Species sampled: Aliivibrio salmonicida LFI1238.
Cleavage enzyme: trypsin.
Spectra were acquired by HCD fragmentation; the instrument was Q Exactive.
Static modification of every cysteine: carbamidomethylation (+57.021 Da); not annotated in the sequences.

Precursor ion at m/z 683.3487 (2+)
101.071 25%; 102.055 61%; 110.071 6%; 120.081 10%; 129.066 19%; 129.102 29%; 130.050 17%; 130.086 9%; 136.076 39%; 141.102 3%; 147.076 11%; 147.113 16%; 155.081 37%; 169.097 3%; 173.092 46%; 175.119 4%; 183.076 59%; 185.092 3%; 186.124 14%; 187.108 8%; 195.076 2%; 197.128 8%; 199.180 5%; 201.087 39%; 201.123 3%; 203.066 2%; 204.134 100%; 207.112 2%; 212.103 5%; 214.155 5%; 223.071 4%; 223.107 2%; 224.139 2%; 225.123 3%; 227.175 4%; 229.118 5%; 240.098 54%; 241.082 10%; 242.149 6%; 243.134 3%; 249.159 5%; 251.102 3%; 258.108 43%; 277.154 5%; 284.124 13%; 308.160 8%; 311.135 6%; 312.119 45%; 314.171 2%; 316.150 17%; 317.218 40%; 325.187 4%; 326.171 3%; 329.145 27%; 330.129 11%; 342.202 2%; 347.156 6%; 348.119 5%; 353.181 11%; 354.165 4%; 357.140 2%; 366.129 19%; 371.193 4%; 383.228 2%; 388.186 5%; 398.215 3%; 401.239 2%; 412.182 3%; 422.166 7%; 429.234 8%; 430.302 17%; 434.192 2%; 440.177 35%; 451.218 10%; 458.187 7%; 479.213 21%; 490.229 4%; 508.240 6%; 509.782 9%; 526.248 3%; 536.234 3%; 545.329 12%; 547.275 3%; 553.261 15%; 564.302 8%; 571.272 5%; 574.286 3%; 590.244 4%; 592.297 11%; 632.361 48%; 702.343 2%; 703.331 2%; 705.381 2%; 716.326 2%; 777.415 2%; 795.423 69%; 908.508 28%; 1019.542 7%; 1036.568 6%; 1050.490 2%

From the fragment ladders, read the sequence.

The precursor has m/z 683.3487 and charge 2+, which gives a neutral mass of 1364.683 Da.

y series read C-terminus first; origin at water plus a proton (19.018):
y1 147.113: +128.095 = K
y2 204.134: +57.021 = G
y3 317.218: +113.084 = L/I
y4 430.302: +113.084 = L/I
y5 545.329: +115.027 = D
y6 632.361: +87.032 = S
y7 795.423: +163.062 = Y
y8 908.508: +113.085 = L/I
y9 1036.568: +128.060 = Q
Gap from the last y ion to MH+: 329.12 = an unassigned stretch

b ladder, read from the N-terminal end, beginning with a proton (1.007):
b2 201.087: +200.080 = a gap (could be A + E, in either order)
b3 330.129: +129.042 = E
b4 458.187: +128.058 = Q
b5 571.272: +113.085 = L/I

These singly charged ions give only part of the sequence: (200.080 Da)EQLYSDLLGK. Mass does not tell L from I, so L stands for either.

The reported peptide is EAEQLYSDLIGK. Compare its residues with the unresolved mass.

200.080: EA, 200.080 by calculation
Calculated mass 1364.682 Da; observed 1364.683 Da.

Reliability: almost certain, 99%
Marked peaks:
101.071 imm Q
102.055 a1
129.102 y1-H2O
130.086 y1-NH3
136.076 imm Y
147.113 y1
173.092 a2
183.076 b2-H2O
186.124 y2-H2O
187.108 y2-NH3
199.180 internal-LI-CO
201.087 b2
201.123 internal-DL-CO
203.066 internal-SD
204.134 y2
214.155 internal-QL-CO
223.107 internal-YS-CO
227.175 internal-LI
229.118 internal-DL
240.098 internal-EQ-H2O
242.149 internal-QL
249.159 internal-LY-CO
251.102 internal-YS
258.108 internal-EQ
277.154 internal-LY
311.135 internal-AEQ-H2O
312.119 b3-H2O
316.150 internal-SDL
317.218 y3
329.145 internal-AEQ
330.129 b3
342.202 internal-DLI
348.119 internal-YSD-H2O
353.181 internal-EQL-H2O
366.129 internal-YSD
371.193 internal-EQL
398.215 y7 2+
429.234 internal-SDLI
430.302 y4
440.177 b4-H2O
458.187 b4
479.213 internal-LYSD
509.782 y9-H2O 2+
545.329 y5
553.261 b5-H2O
571.272 b5
632.361 y6
716.326 b6-H2O
777.415 y7-H2O
795.423 y7
908.508 y8
1019.542 y9-NH3
1036.568 y9